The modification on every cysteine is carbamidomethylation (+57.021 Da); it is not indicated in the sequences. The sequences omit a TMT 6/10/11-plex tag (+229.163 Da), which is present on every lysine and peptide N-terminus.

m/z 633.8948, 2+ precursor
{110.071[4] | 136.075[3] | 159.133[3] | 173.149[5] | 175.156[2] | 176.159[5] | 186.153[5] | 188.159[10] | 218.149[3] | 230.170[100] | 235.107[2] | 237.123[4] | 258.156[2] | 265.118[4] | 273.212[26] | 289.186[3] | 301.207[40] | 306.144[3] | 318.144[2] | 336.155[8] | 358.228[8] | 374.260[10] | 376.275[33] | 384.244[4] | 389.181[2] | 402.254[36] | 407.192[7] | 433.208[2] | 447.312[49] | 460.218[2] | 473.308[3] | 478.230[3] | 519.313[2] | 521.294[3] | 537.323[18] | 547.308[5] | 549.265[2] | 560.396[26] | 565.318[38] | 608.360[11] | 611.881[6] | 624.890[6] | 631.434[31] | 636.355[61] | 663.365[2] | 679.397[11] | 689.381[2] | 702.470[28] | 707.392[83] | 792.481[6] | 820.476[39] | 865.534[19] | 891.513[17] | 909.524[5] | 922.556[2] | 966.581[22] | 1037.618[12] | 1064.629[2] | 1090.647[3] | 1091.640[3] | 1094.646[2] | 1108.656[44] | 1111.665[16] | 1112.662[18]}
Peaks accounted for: imm Y = 136.075, intact tag = 230.170, internal-YA = 235.107, internal-TY-CO = 237.123, internal-TY = 265.118, a1 = 273.212, b1 = 301.207, internal-YAA = 306.144, internal-TYA-H2O = 318.144, internal-TYA = 336.155, a2 = 374.260, y1 = 376.275, b2-H2O = 384.244, b2 = 402.254, internal-TYAA = 407.192, y2 = 447.312, a3 = 537.323, b3-H2O = 547.308, y3 = 560.396, b3 = 565.318, a4 = 608.360, precursor-H2O^2+ = 624.890, y4 = 631.434, b4 = 636.355, a5 = 679.397, b5-H2O = 689.381, y5 = 702.470, b5 = 707.392, a6 = 792.481, b6 = 820.476, y6 = 865.534, b7 = 891.513, y7 = 966.581
Sequence: ATYAAIAK, probability 99%
PTMs: only the fixed ones | Formula: C53[13C]8H101N11[15N]2O15 | Calculated monoisotopic mass: 1265.7749 Da | Error: +0.1 ppm | Cleavages seen: 7 of 7 | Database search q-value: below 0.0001 | Taxon: Drosophila melanogaster | Observed mass: 1265.775 Da | Order taken from the database: none

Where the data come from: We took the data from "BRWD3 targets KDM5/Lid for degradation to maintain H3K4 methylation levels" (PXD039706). Source species: Drosophila melanogaster. The digestion used trypsin. Acquisition: HCD on Orbitrap Fusion.